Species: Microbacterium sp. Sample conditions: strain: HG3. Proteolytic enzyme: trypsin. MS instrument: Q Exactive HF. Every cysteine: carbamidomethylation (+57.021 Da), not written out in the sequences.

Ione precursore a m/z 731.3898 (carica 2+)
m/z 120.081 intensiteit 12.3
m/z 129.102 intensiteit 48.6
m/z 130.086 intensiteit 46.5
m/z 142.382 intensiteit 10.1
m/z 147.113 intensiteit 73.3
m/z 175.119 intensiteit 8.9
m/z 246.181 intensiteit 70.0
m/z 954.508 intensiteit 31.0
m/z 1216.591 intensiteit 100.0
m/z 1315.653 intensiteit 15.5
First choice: ALVREQAGEFDVK (probable, 90%)
Theoretical neutral mass: 1460.7623 Da | Mass error: +1.8 ppm | Share of listed intensity explained: 95% | Measured neutral mass: 1460.765 Da | Order not fixed by the main ion series: A1-E9, F10-D11
Labelled peaks:
1216.591 b11
147.113 y1
246.181 y2
129.102 y1-H2O
130.086 y1-NH3
954.508 b9
1315.653 b12
120.081 imm(F)